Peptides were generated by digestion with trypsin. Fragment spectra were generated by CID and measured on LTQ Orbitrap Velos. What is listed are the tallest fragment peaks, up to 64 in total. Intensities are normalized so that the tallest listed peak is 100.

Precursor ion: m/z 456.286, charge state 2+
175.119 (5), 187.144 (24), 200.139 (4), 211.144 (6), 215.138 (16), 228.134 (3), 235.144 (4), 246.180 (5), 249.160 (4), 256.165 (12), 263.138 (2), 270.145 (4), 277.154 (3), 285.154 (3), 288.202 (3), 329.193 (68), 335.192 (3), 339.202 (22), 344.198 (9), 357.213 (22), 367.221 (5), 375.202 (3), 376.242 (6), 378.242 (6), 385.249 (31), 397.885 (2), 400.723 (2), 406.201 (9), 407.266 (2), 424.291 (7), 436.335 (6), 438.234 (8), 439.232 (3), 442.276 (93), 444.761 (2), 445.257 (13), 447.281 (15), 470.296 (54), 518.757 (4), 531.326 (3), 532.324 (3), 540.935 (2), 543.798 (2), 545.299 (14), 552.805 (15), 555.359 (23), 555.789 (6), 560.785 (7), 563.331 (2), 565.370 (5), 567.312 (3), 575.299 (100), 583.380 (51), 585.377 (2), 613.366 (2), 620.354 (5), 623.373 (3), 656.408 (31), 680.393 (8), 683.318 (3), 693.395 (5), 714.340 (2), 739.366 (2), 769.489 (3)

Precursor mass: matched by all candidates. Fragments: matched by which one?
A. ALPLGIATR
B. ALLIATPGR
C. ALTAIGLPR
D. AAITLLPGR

Answer: D
Matched ions (b and y): 2 for A, 3 for B, 6 for C and 11 for D.

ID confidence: 0.99
Peak identities: {"175.119": "y1", "329.193": "y3", "442.276": "y4", "555.359": "y5", "656.408": "y6", "769.489": "y7", "385.249": "y7^2+", "256.165": "b3", "357.213": "b4", "470.296": "b5", "583.380": "b6", "376.242": "y7-H2O^2+", "339.202": "b4-H2O", "565.370": "b6-H2O", "447.281": "precursor-H2O^2+", "187.144": "internal-IT-CO", "211.144": "internal-LP", "215.138": "internal-IT"}